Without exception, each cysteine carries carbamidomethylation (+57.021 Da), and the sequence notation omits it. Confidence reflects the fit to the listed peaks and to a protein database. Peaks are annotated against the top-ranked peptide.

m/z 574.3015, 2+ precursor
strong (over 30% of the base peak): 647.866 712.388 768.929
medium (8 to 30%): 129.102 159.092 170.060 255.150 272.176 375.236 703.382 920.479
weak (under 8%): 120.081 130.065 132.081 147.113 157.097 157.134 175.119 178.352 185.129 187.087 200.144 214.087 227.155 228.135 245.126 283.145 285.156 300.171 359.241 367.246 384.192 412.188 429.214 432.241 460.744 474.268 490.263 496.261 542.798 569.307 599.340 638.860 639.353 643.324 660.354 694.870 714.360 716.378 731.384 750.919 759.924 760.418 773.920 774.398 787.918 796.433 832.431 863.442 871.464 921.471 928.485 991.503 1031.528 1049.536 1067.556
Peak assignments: 120.081 (immonium F) | 129.102 (a1) | 147.113 (y1) | 157.097 (b1) | 228.135 (b2) | 285.156 (b3) | 496.261 (y9^2+) | 716.378 (y6) | 863.442 (y7) | 991.503 (y9)
Leading candidate: [+43.0058]-IAGFSTHLMK, 40%
Neutral mass: 1146.588 Da

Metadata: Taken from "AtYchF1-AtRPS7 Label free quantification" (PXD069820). Sampled organism(s): Arabidopsis thaliana. Total protein from 11-day-old whole seedlings, chloroform-methanol precipitation, urea lysis, DTT/iodoacetamide, overnight tryptic digestion, C18 desalting; label-free LC-MS/MS on an Orbitrap Fusion Lumos. The enzyme used for digestion was trypsin. How were the spectra acquired? On Orbitrap Fusion Lumos, using HCD.